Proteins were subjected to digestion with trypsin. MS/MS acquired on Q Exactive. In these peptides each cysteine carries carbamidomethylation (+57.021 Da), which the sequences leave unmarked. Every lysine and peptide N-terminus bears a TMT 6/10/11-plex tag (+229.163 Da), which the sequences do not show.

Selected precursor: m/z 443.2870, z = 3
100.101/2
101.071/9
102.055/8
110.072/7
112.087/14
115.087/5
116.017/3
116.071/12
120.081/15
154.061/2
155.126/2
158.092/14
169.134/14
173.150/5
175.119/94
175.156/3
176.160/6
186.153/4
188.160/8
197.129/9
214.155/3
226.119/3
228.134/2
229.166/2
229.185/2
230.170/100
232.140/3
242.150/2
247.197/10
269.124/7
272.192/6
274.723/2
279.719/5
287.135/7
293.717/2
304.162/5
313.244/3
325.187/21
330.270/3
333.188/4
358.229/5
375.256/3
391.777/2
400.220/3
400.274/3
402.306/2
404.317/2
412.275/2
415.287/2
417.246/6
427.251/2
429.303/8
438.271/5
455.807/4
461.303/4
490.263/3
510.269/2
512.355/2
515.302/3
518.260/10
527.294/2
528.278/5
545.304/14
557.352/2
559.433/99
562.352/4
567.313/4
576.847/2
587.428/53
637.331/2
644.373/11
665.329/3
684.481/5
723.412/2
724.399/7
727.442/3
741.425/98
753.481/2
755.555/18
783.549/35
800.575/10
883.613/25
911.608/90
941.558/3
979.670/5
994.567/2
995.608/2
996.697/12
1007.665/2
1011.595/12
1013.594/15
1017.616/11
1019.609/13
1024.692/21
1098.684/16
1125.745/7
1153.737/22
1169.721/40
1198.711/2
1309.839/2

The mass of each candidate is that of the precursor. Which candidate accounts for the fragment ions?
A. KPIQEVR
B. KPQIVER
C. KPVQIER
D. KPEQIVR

Answer: C
For the b and y ions, the match counts are 6 for A, 8 for B, 12 for C and 6 for D.

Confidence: 0.99
Fragment assignments:
- 101.071: immonium Q
- 102.055: immonium E
- 112.087: immonium R-NH3
- 158.092: y1-NH3
- 169.134: internal-PV-CO
- 175.119: y1
- 197.129: internal-PV
- 214.155: internal-QI-CO
- 228.134: internal-VQ
- 230.170: intact tag
- 242.150: internal-QI
- 287.135: y2-NH3
- 304.162: y2
- 325.187: internal-PVQ
- 400.220: y3-NH3
- 417.246: y3
- 438.271: internal-PVQI
- 527.294: y4-H2O
- 528.278: y4-NH3
- 545.304: y4
- 559.433: a1
- 567.313: internal-PVQIE
- 587.428: b1
- 644.373: y5
- 684.481: b2
- 723.412: y6-H2O
- 724.399: y6-NH3
- 741.425: y6
- 755.555: a3
- 783.549: b3
- 883.613: a4
- 911.608: b4
- 996.697: a5
- 1007.665: b5-NH3
- 1024.692: b5
- 1125.745: a6
- 1153.737: b6